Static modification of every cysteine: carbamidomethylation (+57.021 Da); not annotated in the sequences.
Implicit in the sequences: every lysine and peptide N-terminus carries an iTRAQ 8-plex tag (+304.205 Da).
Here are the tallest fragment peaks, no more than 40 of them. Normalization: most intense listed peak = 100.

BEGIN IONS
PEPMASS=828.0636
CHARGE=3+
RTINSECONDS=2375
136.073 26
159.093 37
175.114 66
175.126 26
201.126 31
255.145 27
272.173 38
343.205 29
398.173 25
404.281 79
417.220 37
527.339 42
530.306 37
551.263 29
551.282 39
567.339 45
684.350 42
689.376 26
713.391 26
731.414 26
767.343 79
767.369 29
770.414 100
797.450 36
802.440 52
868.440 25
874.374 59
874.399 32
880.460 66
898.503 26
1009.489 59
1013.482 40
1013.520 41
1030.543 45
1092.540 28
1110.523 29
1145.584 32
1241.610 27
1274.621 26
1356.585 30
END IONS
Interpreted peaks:
ion	m/z
y8	770.414
b4	767.343
y9-H2O	880.460
b6	1009.489
y5	527.339
y10	1013.520
b2	551.282
y2	272.173
b9	1356.585
y3	343.205
b7	1110.523
y2-NH3	255.145
y12	1241.610
y7	713.391
Rank 1: MDTDLETMDLDQGGEALAPR
Confidence in the match: confident, 99%
Mods: only the fixed ones; Formula: C95[13C]7H168N27[15N]O39S2; Intensity explained: 40%; Cleavages seen: 12 of 19; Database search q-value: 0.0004; Protein: U5 small nuclear ribonucleoprotein 200 kDa helicase (SNRNP200, A0ABI7YFE0); Order not shown by the fragments: M1-D2, T3-D4, L5-E6, D11-Q12, G14-E15, A16-L17, P19-R20

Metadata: Sample species: Felis catus. Experimental condition: time: 7 days post-infection. Digestion enzyme: trypsin. Recorded on TripleTOF 5600.